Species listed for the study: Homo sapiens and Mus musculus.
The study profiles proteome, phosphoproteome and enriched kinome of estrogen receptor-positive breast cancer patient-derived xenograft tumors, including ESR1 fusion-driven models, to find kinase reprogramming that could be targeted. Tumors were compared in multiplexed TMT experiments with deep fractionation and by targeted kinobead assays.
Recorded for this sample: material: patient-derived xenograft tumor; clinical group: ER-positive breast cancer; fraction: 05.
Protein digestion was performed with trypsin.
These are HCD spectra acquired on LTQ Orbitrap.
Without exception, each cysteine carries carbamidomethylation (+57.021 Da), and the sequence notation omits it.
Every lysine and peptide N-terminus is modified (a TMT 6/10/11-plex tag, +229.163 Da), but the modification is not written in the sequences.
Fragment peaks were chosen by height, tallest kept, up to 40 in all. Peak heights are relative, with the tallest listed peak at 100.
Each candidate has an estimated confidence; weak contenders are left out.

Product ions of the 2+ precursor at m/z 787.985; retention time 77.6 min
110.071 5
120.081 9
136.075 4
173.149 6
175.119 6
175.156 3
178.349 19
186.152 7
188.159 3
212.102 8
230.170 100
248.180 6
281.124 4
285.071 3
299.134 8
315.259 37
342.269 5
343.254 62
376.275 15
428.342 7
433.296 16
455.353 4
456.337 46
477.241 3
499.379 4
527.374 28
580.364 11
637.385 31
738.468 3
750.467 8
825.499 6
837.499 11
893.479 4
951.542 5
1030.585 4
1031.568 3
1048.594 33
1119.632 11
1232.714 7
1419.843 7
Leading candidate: IIAPNSIGFGK (confidence 99%)
Molecular formula: C68[13C]8H125N15[15N]2O18
Theoretical neutral mass: 1573.9598 Da
Intensity explained: 85%
Bond coverage: 10 of 10
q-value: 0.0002
Protein match: Transforming growth factor beta receptor type 3 (TGFBR3, Q03167)
Protein positions: 294-304
Order taken from the database: none
Assigned peaks: 120.081 immonium F; 212.102 int(PN); 230.170 cleaved tag; 281.124 int(PNS-H2O); 299.134 int(PNS); 315.259 a1; 343.254 b1; 376.275 y1; 428.342 a2; 433.296 y2; 456.337 b2; 499.379 a3; 527.374 b3; 580.364 y3; 637.385 y4; 738.468 b5; 750.467 y5; 825.499 b6; 837.499 y6; 951.542 y7; 1030.585 y8-H2O; 1031.568 y8-NH3; 1048.594 y8; 1119.632 y9; 1232.714 y10